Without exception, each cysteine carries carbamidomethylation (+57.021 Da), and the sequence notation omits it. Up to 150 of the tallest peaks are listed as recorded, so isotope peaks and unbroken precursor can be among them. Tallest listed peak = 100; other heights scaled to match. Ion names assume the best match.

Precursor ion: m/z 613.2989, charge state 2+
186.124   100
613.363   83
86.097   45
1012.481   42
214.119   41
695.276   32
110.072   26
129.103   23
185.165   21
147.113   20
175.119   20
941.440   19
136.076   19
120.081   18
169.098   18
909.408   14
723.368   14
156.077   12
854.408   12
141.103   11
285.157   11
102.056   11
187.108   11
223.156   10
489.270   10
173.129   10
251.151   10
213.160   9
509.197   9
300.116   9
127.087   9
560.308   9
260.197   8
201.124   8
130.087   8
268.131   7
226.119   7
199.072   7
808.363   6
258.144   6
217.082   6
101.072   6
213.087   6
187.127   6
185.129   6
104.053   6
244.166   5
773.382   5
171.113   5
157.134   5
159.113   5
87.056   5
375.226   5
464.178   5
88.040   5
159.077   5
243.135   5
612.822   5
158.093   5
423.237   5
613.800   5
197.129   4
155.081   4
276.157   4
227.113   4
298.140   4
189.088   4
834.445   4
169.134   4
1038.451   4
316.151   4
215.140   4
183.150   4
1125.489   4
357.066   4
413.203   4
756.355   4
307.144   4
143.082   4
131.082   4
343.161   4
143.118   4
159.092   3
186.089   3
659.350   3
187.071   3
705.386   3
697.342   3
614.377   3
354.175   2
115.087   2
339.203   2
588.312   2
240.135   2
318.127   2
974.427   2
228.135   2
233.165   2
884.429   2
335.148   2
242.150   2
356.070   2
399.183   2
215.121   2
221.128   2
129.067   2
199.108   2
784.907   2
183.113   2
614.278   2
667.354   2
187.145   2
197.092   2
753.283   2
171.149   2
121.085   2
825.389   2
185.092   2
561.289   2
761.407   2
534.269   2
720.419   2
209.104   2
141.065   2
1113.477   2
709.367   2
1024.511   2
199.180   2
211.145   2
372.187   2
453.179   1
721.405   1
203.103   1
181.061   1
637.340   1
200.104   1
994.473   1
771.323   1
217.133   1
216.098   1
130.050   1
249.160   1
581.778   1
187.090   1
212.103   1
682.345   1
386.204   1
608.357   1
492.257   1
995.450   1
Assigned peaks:
86.097	Imm-L/I
87.056	a1
88.040	Imm-D
104.053	Imm-M
129.103	y1-18
130.087	y1-17
131.082	int AS-28
136.076	Imm-Y
141.065	int AS-18
143.118	int VA-28
147.113	y1
158.093	int AN-28
159.077	int AS
171.113	int VA
186.089	int AN
186.124	a2
197.092	b2-17
214.119	b2
215.121	b2 isotope
240.135	int VAS-18
258.144	int VAS
260.197	y2
268.131	b3-17
285.157	b3
343.161	int NDL
354.175	b4-18
372.187	b4
375.226	y3
453.179	int ASMY
464.178	int YAND
489.270	y4
560.308	y5
723.368	y6
854.408	y7
941.440	y8
994.473	y9-18
995.450	y9-17
1012.481	y9
Assignment: NVASMYANDLK 99%
Mods: none | Formula: C52H84N14O18S | Precursor error: +1.9 ppm | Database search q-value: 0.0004

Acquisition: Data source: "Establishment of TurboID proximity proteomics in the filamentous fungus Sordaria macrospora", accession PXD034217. The sample was taken from Sordaria macrospora. Sample conditions: material: mycelium; medium: Sordaria Westergaard's medium with 50 nM biotin and 40 mg/L arginine; time: 4 days growth; treatment: biotin boost 10 µM, 30 min; extract: biotin affinity purification (Strep-Tactin). Digestion: trypsin. Instrument: Q Exactive HF. The software merged each recognised isotope cluster into one peak at charge 1.